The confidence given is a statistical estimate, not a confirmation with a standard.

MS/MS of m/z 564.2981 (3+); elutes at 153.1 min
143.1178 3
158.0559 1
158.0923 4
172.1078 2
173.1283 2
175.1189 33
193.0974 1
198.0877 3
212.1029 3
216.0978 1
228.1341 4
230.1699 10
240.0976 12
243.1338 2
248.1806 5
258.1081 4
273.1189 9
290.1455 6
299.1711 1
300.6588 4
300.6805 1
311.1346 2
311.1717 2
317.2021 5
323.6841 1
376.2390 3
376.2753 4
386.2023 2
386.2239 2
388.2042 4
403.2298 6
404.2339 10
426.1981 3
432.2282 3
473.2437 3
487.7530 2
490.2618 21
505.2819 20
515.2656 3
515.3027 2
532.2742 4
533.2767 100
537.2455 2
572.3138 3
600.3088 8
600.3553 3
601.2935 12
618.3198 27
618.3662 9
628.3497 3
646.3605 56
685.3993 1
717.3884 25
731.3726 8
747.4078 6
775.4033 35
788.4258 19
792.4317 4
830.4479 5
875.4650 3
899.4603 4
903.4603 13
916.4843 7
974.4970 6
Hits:
- (+229.16)-SSEIEQAVQSLDR [0.99]
Modified residues: a TMT 6/10/11-plex tag on the N-terminus
Chemical formula: C67[13C]4H120N19[15N]O27
Precursor error: -0.7 ppm
Bonds covered: 12 of 12
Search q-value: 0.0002
Protein: Actin-related protein 2/3 complex subunit 5-like protein (ARPC5L, Q9BPX5)
Neutral mass: 1689.872 Da
Residues whose order the peaks leave open: none
Fragment annotation: 158.09 is y1-NH3 | 175.12 is y1 | 198.09 is int. QS-H2O | 216.10 is int. QS | 228.13 is int. VQ | 230.17 is tag ion | 240.10 is int. EQ-H2O | 243.13 is int. EI | 258.11 is int. EQ | 273.12 is y2-NH3 | 290.15 is y2 | 299.17 is int. QAV | 300.66 is y5-H2O(2+) | 317.20 is b1 | 376.24 is a2 | 386.20 is y3-NH3 | 386.22 is b2-H2O | 403.23 is y3 | 404.23 is b2 | 490.26 is y4 | 505.28 is a3 | 515.27 is b3-H2O | 533.28 is b3 | 600.31 is y5-H2O | 601.29 is y5-NH3 | 618.32 is y5 | 618.37 is a4 | 628.35 is b4-H2O | 646.36 is b4 | 717.39 is y6 | 747.41 is a5 | 775.40 is b5 | 788.43 is y7 | 875.47 is a6 | 899.46 is y8-NH3 | 903.46 is b6 | 916.48 is y8 | 974.50 is b7

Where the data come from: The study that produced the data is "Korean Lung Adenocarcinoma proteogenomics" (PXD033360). The sample derives from Homo sapiens. The sample: material: lung tissue; clinical group: never-smoker lung adenocarcinoma without EGFR or ALK alteration; extract: tryptic peptides, high-pH reversed-phase fraction, global proteome; fraction: 21. Proteins were digested with trypsin. Instrument: Q Exactive, HCD.